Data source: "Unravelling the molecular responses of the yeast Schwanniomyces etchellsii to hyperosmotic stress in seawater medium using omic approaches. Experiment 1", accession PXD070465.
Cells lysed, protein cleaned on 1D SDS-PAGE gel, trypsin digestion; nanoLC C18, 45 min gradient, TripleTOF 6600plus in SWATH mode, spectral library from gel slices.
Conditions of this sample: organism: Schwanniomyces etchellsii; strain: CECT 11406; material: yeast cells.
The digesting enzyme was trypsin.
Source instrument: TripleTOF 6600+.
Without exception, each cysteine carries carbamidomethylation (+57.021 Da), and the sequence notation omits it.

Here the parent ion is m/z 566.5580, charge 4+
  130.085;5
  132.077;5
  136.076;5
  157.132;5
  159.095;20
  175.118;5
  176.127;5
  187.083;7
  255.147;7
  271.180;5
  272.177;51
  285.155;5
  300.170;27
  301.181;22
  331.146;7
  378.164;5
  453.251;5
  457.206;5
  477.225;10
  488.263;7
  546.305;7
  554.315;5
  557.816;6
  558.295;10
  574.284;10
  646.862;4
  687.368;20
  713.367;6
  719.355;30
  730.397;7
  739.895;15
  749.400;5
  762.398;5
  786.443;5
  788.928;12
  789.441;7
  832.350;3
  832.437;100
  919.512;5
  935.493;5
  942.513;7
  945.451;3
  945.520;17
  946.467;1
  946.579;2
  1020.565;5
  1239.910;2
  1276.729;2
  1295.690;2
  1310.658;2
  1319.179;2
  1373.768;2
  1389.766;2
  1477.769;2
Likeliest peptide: FTEVPIVWGTLFSDNKKPGK (prob. 90%)
Elemental formula: C107H163N25O29
Calculated mass: 2262.2049 Da
Precursor mass error: -0.9 ppm
Matched intensity: 20%
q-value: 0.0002
Neutral mass: 2262.203 Da
Residues whose order the peaks leave open: F1-E3, W8-L11, F12-S13, D14-K17, P18-K20
Fragment annotation:
* 130.085 = y(1)-NH3
* 301.181 = y(3)
* 378.164 = b(3)
* 477.225 = b(4)
* 574.284 = b(5)
* 687.368 = b(6)
* 730.397 = y(13)-H2O 2+
* 786.443 = b(7)
* 788.928 = y(14) 2+
* 1020.565 = y(9)
* 1477.769 = b(13)